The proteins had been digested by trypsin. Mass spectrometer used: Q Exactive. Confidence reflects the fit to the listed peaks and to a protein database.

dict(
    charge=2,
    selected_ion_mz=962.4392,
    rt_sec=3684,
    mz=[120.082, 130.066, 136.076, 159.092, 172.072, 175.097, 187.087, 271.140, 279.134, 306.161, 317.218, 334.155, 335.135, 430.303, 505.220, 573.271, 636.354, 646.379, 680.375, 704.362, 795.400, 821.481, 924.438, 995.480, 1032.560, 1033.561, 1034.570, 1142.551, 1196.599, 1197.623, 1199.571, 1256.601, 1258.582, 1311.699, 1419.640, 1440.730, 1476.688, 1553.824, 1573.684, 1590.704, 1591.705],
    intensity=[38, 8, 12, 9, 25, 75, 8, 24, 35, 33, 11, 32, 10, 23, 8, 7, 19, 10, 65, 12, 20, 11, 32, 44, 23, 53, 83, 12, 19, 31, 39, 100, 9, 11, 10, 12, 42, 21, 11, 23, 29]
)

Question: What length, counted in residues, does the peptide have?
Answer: Number of residues: 17.

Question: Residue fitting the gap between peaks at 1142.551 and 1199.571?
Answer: A difference of 57.020 is observed; it matches glycine (G), residue mass 57.021.

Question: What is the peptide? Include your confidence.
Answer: FWNGYGGFAEDGSYVVR (0.99)

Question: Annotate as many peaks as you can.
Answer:
| m/z | ion |
|---|---|
| 680.375 | y6 |
| 795.400 | y7 +D |
| 924.438 | y8 +E |
| 995.480 | y9 +A |
| 1142.551 | y10 +F |
| 1199.571 | y11 +G |
| 1256.601 | y12 +G |
| 1419.640 | y13 +Y |
| 1476.688 | y14 +G |
| 1590.704 | y15 +N |
| 334.155 | b2 +FW |
| 505.220 | b4 +NG |
| 1573.684 | y15-NH3 |
| 306.161 | a2 |
| 172.072 | int(NG) |
| 335.135 | int(NGY) |
| 120.082 | F immonium |
| 136.076 | Y immonium |
| 159.092 | W immonium |
| 1591.705 | y15 isotope |

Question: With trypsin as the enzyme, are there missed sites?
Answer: None.

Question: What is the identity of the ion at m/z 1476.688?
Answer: m/z 1476.688 represents y14, namely the last 14 residues (GYGGFAEDGSYVVR), charge 1+.

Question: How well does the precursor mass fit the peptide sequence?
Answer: theoretical_mz=962.4367; error=+2.6 ppm.

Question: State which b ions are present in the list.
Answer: b2 and b4.